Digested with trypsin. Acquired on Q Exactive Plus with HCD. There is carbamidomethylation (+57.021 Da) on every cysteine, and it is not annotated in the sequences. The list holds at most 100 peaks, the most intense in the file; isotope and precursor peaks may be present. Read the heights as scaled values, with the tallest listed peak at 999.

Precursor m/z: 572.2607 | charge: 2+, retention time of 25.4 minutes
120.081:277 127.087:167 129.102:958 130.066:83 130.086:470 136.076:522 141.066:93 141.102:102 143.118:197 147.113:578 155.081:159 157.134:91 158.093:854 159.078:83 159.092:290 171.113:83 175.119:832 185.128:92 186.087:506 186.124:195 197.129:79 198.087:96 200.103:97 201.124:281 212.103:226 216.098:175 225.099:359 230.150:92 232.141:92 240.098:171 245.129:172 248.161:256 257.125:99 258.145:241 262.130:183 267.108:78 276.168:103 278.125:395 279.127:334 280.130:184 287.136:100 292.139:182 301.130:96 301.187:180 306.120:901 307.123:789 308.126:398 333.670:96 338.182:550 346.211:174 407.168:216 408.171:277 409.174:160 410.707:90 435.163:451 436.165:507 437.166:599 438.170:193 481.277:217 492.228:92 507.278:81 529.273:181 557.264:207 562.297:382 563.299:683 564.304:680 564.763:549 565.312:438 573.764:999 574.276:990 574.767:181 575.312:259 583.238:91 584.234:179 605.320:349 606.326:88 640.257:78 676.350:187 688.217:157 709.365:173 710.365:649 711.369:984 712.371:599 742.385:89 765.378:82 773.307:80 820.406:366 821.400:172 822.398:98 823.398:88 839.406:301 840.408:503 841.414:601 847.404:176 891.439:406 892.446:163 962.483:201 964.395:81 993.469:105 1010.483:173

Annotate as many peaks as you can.
y1 +R (175.119), y2 +G (232.141), y6 (562.297), y7 +F (709.365), b3 +[Gln->pyro-Glu]-QGH (306.120), b4 +E (435.163), y1-17 (158.093), y8-18 (820.406), y8-18(2+) (410.707), a2 (141.066), a3 (278.125), a4 (407.168), Imm-F (120.081)

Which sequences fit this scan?
[Gln->pyro-Glu]-QGHEFGATTGR (0.99)

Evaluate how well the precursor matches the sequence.
That is an error of -3.2 ppm, since the calculated m/z is 572.2625.